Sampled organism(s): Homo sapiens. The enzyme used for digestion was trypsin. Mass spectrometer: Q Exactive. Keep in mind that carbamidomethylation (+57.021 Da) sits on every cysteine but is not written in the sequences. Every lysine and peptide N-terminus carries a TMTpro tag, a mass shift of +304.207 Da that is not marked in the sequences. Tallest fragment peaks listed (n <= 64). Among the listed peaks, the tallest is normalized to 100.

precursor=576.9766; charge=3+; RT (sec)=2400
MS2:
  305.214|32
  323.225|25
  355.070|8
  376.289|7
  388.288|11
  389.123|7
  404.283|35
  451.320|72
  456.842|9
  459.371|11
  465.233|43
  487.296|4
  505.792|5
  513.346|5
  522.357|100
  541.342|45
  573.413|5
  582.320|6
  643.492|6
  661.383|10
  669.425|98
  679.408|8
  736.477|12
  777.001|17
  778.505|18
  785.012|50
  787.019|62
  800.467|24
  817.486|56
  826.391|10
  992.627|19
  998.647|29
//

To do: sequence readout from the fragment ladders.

The neutral mass is 1727.908 Da for the 3+ precursor at m/z 576.9766.

y series read C-terminus first; origin at water plus a proton (19.018):
y1 451.320: +432.302 = K(+304.21)
y2 522.357: +71.037 = A
y3 669.425: +147.068 = F
y4 800.467: +131.042 = M
Last y ion to MH+: 928.45 = a gap, not read here

b ladder, starting at 1.007 for a proton, read from the N-terminus:
b1 404.283: +403.276 = V with the terminal +304.21
b2 541.342: +137.059 = H

Given the precursor mass, the b ion at 541.342 and the y ion at 800.467 break bonds that are 388.11 apart: a gap, not read here

Partial sequence: VH<388.11>MFAK.

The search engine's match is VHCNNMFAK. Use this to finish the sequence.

C[+57.0215]NN accounts for the 388.11 gap (calc. 388.117).
Whole peptide: calculated 1727.910 Da, measured 1727.908.

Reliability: 0.99
Identified fragments: 451.320 -> y1, 522.357 -> y2, 669.425 -> y3, 800.467 -> y4, 404.283 -> b1, 541.342 -> b2, 465.233 -> b5^2, 376.289 -> a1, 513.346 -> a2, 389.123 -> internal CNN, 305.214 -> tag ion